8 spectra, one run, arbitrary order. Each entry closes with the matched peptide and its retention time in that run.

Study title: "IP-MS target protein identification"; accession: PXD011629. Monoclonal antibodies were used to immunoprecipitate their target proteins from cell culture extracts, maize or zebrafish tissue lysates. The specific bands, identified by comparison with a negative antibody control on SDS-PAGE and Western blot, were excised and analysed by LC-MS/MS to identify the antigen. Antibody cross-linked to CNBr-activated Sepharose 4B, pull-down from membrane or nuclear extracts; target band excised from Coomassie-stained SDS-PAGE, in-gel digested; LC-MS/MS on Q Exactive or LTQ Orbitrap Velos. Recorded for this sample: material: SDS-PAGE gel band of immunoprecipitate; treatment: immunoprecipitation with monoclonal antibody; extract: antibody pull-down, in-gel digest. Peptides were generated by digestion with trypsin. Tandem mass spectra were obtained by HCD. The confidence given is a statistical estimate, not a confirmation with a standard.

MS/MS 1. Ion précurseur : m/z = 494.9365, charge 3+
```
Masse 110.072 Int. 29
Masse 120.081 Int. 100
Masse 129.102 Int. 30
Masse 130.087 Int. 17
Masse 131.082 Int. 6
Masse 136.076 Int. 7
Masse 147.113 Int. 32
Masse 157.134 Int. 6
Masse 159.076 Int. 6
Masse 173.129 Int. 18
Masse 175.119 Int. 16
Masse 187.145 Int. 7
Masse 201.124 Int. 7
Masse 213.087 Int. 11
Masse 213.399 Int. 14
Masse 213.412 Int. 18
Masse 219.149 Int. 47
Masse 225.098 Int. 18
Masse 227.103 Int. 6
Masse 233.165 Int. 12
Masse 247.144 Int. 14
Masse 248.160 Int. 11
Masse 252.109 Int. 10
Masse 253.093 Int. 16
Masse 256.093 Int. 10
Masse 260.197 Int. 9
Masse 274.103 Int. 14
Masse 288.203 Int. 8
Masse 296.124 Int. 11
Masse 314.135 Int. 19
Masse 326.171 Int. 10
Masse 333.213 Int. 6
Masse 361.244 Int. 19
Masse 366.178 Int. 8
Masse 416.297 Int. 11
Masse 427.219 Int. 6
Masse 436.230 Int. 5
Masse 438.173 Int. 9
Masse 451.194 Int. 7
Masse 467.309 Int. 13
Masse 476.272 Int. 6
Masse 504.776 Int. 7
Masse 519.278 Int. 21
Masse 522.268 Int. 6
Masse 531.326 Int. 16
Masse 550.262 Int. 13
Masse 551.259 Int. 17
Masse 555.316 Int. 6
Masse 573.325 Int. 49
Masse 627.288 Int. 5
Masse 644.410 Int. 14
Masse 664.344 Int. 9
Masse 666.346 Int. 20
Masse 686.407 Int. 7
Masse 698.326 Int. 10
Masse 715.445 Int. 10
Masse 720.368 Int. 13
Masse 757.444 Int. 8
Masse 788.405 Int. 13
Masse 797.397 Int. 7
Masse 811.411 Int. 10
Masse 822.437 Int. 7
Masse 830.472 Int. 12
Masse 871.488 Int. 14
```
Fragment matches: {"110.072": "Imm-H", "120.081": "Imm-F", "129.102": "y1-H2O", "130.087": "y1-NH3", "147.113": "y1", "213.087": "internal PD", "219.149": "a2", "247.144": "b2", "252.109": "internal HN", "253.093": "internal DH", "260.197": "y2", "296.124": "internal PDT-H2O", "314.135": "internal PDT", "326.171": "internal LPD", "361.244": "y3", "366.178": "internal LDH", "427.219": "internal LPDT", "436.230": "internal HNAL", "438.173": "internal DHNA", "476.272": "y4", "504.776": "y9^2", "555.316": "y5-H2O", "573.325": "y5", "686.407": "y6", "757.444": "y7", "797.397": "b7", "871.488": "y8"}
Best match: VFLDHNALPDTLK [firm]
Probably mixed in: SHPEVIGVFGESVK, 3+, precursor 495.60. Ions: b2 225.098, y3 333.213, b4 451.194, y5 519.278, b5 550.262, y6 666.346, b7 720.368, y8 822.437
Retention time: 44.2 min

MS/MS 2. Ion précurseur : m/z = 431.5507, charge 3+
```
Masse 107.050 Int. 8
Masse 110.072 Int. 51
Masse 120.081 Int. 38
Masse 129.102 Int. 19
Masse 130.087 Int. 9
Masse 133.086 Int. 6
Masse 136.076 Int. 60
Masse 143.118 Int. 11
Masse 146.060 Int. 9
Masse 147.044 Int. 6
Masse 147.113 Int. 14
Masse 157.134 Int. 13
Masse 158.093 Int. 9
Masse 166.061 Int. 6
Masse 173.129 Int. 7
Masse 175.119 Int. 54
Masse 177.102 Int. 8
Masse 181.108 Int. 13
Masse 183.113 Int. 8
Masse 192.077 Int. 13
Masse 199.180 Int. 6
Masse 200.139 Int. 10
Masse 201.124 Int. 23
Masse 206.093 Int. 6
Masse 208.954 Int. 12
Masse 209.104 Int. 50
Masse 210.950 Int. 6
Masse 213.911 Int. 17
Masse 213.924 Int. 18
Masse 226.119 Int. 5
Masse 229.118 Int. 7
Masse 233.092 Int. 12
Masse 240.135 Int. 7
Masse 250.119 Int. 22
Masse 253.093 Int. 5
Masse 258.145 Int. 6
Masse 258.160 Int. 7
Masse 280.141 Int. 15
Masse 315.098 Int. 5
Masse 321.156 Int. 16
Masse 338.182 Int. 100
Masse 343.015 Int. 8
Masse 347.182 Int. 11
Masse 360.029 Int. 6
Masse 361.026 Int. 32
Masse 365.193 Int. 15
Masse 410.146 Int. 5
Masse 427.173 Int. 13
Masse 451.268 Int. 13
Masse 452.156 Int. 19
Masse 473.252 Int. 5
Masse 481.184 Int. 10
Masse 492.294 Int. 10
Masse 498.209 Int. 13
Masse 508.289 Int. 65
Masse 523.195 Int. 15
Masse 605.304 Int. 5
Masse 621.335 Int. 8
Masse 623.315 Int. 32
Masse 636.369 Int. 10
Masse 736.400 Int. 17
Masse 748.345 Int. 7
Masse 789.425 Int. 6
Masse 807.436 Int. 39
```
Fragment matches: {"110.072": "Imm-H", "136.076": "Imm-Y", "158.093": "y1-NH3", "175.119": "y1", "181.108": "internal AH-CO", "201.124": "internal LD-CO", "209.104": "internal AH", "229.118": "internal LD", "250.119": "a2", "280.141": "internal AHA", "321.156": "a3", "338.182": "y2", "451.268": "y3", "508.289": "y4", "605.304": "y5-H2O", "623.315": "y5", "736.400": "y6", "789.425": "y7-H2O", "807.436": "y7"}
Best match: NYAHALDGLYR [firm]
Retention time: 40.4 min

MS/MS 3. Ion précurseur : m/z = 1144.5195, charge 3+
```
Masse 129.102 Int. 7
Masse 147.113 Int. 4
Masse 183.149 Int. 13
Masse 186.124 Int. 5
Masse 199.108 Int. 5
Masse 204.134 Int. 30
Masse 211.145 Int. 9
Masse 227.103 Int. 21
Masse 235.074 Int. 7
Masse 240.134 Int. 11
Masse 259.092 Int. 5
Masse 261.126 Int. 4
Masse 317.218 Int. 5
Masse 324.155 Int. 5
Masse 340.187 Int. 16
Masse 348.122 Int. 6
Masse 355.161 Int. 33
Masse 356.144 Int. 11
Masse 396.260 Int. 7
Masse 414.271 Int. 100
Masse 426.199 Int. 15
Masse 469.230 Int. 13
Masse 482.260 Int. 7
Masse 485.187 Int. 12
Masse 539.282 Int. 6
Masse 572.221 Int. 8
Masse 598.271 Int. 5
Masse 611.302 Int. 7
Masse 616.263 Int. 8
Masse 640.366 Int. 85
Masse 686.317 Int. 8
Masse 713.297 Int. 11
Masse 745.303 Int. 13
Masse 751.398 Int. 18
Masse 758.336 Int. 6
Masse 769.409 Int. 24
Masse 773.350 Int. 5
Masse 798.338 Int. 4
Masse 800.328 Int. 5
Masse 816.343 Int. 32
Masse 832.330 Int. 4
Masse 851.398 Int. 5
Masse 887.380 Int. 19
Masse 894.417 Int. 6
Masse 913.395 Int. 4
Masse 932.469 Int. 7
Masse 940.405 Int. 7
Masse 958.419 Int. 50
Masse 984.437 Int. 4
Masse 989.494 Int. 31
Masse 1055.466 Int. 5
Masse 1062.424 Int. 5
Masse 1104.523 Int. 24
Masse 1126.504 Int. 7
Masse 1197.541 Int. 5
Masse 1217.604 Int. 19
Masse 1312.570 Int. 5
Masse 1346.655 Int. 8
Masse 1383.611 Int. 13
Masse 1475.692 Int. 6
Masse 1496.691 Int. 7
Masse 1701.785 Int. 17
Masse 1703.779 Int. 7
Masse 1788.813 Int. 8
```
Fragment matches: {"129.102": "y1-H2O", "147.113": "y1", "183.149": "internal PL-CO", "186.124": "y2-H2O", "199.108": "internal PE-CO", "204.134": "y2", "211.145": "internal PL", "227.103": "internal PE", "235.074": "internal M[+15.9949]S", "240.134": "b3", "259.092": "internal EE", "261.126": "internal IM[+15.9949]", "317.218": "y3", "324.155": "internal PEP", "340.187": "internal PLE", "348.122": "internal M[+15.9949]EA", "355.161": "internal PAAD", "356.144": "internal PEE", "396.260": "y4-H2O", "414.271": "y4", "426.199": "internal PAADA", "469.230": "internal PLEE", "482.260": "b5", "485.187": "internal PEEE", "539.282": "internal PAADAI", "598.271": "internal PEEEL", "611.302": "b6", "616.263": "internal PLEEM[+15.9949]", "640.366": "y6", "713.297": "internal PEEELD", "745.303": "internal PLEEM[+15.9949]E", "751.398": "y7-H2O", "758.336": "b7", "769.409": "y7", "851.398": "y15^2", "887.380": "b8", "894.417": "b9-CH4SO", "932.469": "y8", "940.405": "b9-H2O", "958.419": "b9", "989.494": "y9", "1055.466": "b10", "1104.523": "y10", "1126.504": "b11", "1197.541": "b12", "1217.604": "y11", "1312.570": "b13", "1346.655": "y12", "1383.611": "b14", "1475.692": "y13", "1496.691": "b15", "1701.785": "y15", "1788.813": "y16"}
Best match: AAPLEEM[+15.9949]EAPAADAIM[+15.9949]SPEEELDGYEPEPLGK [firm]
Retention time: 50.3 min

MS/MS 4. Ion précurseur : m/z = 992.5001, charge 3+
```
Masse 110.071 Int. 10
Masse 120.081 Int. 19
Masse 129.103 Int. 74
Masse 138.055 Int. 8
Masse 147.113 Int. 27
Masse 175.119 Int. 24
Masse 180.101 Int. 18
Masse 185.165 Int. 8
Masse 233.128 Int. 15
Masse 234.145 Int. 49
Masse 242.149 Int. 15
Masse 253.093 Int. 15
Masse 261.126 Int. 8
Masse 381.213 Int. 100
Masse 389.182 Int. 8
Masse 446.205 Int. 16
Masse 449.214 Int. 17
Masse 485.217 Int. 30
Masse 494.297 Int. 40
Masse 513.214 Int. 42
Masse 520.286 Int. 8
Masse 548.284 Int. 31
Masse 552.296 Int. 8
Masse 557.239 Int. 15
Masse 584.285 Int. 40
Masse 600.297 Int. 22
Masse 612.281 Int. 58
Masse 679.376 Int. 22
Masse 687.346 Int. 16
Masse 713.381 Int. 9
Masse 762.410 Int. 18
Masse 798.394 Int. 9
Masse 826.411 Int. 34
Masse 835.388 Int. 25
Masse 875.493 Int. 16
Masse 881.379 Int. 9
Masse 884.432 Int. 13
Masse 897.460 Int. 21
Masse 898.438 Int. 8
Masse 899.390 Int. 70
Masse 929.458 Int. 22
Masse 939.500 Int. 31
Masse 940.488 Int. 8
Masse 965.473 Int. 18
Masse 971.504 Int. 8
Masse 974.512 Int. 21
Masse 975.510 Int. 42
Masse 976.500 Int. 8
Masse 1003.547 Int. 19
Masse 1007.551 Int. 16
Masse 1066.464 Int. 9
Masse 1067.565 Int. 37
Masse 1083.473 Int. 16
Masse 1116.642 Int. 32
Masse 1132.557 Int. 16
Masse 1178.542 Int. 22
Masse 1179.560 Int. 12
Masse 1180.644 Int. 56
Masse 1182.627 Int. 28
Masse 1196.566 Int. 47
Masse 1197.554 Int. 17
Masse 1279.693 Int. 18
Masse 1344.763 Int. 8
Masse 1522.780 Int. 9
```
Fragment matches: {"110.071": "Imm-H", "120.081": "Imm-F", "129.103": "y1-H2O", "147.113": "y1", "233.128": "a2", "234.145": "y2", "242.149": "internal IQ", "253.093": "internal DH", "261.126": "b2", "381.213": "y3", "446.205": "internal LM[+15.9949]NA", "449.214": "b4-CH4SO", "485.217": "a4", "494.297": "y4", "513.214": "b4", "548.284": "b5-CH4SO", "584.285": "a5", "612.281": "b5", "679.376": "y6", "762.410": "y7-CH4SO", "826.411": "y7", "875.493": "y8-CH4SO", "881.379": "b8-H2O", "898.438": "b16^2", "899.390": "b8", "939.500": "y8", "1067.565": "y9", "1083.473": "b10", "1116.642": "y10-CH4SO", "1132.557": "b11-CH4SO", "1178.542": "b11-H2O", "1180.644": "y10", "1182.627": "y21^2", "1196.566": "b11", "1197.554": "b21-NH3^2", "1279.693": "y11", "1522.780": "y13"}
Best match: LM[+15.9949]DHVGTEPSIKEDQVIQLM[+15.9949]NAIFSK [firm]
Retention time: 52.5 min

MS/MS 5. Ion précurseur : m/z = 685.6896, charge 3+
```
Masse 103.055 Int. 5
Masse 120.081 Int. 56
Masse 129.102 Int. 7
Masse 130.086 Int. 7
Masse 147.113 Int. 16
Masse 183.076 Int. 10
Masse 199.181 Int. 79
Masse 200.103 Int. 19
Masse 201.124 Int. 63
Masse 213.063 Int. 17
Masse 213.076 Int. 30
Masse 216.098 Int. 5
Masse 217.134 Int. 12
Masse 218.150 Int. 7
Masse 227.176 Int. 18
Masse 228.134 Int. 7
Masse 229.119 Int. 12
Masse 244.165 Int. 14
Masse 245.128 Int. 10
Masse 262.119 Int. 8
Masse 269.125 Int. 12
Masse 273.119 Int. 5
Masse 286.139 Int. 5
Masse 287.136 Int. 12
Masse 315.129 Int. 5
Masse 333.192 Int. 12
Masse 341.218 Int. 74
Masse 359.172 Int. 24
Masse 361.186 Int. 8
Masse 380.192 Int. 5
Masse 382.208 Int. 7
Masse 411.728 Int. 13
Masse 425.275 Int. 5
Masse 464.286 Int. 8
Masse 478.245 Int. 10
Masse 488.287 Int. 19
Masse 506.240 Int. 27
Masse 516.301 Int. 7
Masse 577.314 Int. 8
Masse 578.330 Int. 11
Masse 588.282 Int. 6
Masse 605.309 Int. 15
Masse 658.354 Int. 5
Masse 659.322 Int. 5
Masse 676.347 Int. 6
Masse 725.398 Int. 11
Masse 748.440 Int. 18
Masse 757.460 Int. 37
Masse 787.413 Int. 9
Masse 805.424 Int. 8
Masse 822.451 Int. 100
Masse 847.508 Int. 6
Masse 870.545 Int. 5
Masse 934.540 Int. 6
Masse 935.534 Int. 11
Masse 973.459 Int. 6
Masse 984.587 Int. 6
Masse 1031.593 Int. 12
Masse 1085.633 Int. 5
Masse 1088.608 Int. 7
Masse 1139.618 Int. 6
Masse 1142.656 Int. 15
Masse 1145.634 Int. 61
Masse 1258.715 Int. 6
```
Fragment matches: {"120.081": "Imm-F", "129.102": "y1-H2O", "130.086": "y1-NH3", "147.113": "y1", "183.076": "b2-NH3", "200.103": "b2", "201.124": "y2-NH3", "218.150": "y2", "269.125": "b3-H2O", "287.136": "b3", "315.129": "internal GQE", "359.172": "internal PFN", "361.186": "internal NFV", "382.208": "b4-H2O", "411.728": "y7^2", "464.286": "y4", "506.240": "internal PFNF", "578.330": "y5", "605.309": "internal PFNFV", "676.347": "internal PFNFVA", "725.398": "y6", "805.424": "y7-NH3", "822.451": "y7", "935.534": "y8", "973.459": "b10", "1139.618": "y10"}
Best match: AQSLTTGQEGFIPFNFVAK [firm]
Retention time: 58.2 min

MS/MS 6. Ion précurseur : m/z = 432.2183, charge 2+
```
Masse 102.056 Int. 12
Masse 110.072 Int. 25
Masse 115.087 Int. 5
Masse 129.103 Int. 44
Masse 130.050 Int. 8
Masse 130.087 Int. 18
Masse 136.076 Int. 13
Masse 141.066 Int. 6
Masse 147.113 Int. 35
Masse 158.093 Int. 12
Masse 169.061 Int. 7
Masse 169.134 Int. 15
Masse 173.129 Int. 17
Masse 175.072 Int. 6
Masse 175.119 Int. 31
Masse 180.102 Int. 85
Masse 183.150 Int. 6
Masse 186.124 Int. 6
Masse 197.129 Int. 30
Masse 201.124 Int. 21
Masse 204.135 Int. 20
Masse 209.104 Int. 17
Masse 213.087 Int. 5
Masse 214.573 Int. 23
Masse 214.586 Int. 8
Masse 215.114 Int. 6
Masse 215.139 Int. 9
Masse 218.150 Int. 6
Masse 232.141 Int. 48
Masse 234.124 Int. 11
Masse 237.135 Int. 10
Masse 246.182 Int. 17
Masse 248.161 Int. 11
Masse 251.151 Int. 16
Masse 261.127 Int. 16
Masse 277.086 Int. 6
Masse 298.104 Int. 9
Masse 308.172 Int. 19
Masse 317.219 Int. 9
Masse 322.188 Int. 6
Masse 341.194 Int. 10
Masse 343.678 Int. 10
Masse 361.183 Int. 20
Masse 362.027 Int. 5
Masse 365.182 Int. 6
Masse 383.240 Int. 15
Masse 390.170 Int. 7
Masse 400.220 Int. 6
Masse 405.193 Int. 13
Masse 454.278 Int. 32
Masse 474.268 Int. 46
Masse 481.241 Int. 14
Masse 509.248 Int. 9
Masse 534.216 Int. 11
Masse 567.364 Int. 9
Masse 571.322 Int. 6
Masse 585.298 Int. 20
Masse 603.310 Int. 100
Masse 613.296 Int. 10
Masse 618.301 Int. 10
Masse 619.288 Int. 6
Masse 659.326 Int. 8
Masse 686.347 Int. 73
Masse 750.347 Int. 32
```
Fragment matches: {"102.056": "Imm-E", "158.093": "y1-NH3", "175.119": "y1", "197.129": "b2-CH4SO", "215.114": "y2-NH3", "232.141": "y2", "261.127": "b2", "361.183": "y3", "390.170": "b3", "400.220": "precursor-CH4SO^2", "474.268": "y4", "585.298": "y5-H2O", "603.310": "y5", "686.347": "y6-CH4SO", "750.347": "y6"}
Best match: IM[+15.9949]ELEGR [firm]
Retention time: 28.4 min

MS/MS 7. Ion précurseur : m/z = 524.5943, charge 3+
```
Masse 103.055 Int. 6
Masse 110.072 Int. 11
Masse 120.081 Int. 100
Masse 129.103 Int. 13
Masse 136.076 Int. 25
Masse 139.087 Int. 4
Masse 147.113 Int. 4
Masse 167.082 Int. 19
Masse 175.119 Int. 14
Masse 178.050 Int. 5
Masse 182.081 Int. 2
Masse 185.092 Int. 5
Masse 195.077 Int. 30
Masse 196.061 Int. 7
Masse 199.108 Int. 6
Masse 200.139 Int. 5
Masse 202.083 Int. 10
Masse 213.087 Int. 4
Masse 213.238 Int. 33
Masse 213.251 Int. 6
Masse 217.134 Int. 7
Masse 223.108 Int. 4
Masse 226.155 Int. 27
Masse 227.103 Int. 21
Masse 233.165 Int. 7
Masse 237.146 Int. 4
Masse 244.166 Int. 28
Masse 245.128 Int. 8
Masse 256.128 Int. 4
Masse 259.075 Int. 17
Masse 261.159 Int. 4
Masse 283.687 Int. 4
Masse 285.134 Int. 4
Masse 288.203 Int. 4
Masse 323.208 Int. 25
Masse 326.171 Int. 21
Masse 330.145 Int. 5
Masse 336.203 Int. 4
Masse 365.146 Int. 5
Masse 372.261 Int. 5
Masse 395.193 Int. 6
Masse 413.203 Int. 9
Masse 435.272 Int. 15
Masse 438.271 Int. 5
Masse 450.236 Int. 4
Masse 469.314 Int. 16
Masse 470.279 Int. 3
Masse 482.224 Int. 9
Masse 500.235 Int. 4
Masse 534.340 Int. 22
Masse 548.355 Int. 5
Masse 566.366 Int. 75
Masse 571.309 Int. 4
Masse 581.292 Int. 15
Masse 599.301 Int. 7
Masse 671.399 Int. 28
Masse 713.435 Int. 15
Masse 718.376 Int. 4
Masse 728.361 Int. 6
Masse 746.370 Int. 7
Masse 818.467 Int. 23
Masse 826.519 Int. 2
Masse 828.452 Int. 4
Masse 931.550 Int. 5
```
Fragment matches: {"110.072": "Imm-H", "120.081": "Imm-F", "136.076": "Imm-Y", "175.119": "y1", "213.087": "b2-CH4SO", "259.075": "b2-H2O", "288.203": "y2", "336.203": "y5^2", "365.146": "internal YSN", "435.272": "y3", "534.340": "y4", "671.399": "y5", "818.467": "y6", "931.550": "y7"}
Best match: EM[+15.9949]YSNIFHVFIR [firm]
Retention time: 54.4 min

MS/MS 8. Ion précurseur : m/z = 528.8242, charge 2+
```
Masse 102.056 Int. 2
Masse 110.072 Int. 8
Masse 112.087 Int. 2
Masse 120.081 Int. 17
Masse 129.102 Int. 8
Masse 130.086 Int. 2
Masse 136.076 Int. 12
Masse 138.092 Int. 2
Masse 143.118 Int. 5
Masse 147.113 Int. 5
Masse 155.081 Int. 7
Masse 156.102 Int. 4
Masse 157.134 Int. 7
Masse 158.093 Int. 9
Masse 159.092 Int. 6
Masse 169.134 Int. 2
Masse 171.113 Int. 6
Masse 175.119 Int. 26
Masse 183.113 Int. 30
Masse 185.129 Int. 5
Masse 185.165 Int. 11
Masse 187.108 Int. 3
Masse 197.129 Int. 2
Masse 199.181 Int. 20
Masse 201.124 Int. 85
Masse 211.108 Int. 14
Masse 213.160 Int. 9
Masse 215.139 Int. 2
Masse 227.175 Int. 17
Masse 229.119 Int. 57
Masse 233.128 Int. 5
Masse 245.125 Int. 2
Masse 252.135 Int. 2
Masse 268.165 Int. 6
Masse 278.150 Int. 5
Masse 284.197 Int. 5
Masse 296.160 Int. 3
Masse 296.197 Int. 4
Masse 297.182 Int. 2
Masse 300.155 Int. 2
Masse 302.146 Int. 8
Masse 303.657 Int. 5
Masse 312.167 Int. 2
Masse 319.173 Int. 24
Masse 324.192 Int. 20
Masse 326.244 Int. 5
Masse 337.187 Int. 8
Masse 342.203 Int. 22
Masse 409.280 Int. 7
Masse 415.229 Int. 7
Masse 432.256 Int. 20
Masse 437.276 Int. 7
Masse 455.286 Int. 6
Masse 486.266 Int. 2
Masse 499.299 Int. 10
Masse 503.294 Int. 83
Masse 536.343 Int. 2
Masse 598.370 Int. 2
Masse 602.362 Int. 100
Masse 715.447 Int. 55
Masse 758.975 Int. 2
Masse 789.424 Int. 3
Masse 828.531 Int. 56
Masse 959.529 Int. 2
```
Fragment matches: {"102.056": "a1", "112.087": "Imm-R-NH3", "143.118": "internal VA-CO", "157.134": "internal AL-CO", "158.093": "y1-NH3", "171.113": "internal VA", "175.119": "y1", "185.129": "internal AL", "185.165": "internal VL-CO", "199.181": "internal LL-CO", "201.124": "a2", "211.108": "b2-H2O", "213.160": "internal VL", "227.175": "internal LL", "229.119": "b2", "245.125": "y2-NH3", "284.197": "internal LVA", "302.146": "y3-NH3", "319.173": "y3", "324.192": "b3-H2O", "326.244": "internal VLL", "342.203": "b3", "415.229": "y4-NH3", "432.256": "y4", "437.276": "b4-H2O", "455.286": "b4", "486.266": "y5-NH3", "503.294": "y5", "536.343": "b5-H2O", "602.362": "y6", "715.447": "y7", "828.531": "y8"}
Best match: EVLLVALGSR [firm]
Retention time: 50.0 min